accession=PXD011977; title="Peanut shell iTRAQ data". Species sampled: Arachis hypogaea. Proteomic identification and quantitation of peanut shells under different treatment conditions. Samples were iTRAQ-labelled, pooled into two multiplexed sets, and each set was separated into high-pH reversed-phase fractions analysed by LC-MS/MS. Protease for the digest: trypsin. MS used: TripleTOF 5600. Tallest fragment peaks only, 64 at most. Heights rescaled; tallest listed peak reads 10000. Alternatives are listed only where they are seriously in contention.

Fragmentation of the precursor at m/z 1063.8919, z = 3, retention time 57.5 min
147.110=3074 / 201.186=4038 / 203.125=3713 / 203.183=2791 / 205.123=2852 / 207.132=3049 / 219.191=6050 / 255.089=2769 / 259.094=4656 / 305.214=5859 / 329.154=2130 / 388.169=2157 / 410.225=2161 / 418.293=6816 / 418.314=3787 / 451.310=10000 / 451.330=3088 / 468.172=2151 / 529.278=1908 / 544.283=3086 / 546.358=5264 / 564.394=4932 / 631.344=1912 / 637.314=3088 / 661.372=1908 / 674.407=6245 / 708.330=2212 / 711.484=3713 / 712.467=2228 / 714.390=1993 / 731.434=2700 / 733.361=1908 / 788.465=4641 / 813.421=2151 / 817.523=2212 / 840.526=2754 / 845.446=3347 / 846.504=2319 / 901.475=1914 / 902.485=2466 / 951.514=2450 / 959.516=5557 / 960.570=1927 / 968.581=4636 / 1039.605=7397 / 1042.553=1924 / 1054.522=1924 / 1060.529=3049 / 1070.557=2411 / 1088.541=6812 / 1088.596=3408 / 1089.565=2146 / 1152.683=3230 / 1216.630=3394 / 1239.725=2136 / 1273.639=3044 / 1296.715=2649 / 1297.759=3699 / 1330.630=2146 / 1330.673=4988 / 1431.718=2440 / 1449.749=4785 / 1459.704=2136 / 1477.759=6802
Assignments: 451.310 -> y(1)+ +K(itraq8); 564.394 -> y(2)+ +L; 711.484 -> y(3)+ +F; 840.526 -> y(4)+ +E; 968.581 -> y(5)+ +Q; 1039.605 -> y(6)+ +A; 1152.683 -> y(7)+ +L; 1239.725 -> y(8)+ +S; 1296.715 -> y(9)+ +G; 418.293 -> b(1)+ +(itraq8)-L; 546.358 -> b(2)+ +Q; 674.407 -> b(3)+ +Q; 731.434 -> b(4)+ +G; 788.465 -> b(5)+ +G; 845.446 -> b(6)+ +G; 902.485 -> b(7)+ +G; 959.516 -> b(8)+ +G; 1088.541 -> b(9)+ +E; 1216.630 -> b(10)+ +Q; 1273.639 -> b(11)+ +G; 1330.673 -> b(12)+ +G; 1477.759 -> b(13)+ +F; 951.514 -> y(5)-NH3+; 1042.553 -> y(17)-H2O++; 714.390 -> b(4)-NH3+; 1070.557 -> b(9)-H2O+; 1459.704 -> b(13)-H2O+; 1449.749 -> a(13)+; 305.214 -> cleaved tag
Match: (itraq8)-LQQGGGGGEQGGFLGM(ox)VGSLAQEFLK(itraq8) (confidence 99%)
Molecular formula: C126[13C]14H225N37[15N]2O43S; Monoisotopic mass: 3188.6750 Da; Precursor error: -6.6 ppm; Intensity explained: 57%; Species: Arachis hypogaea; Residues whose order the peaks leave open: L14-V17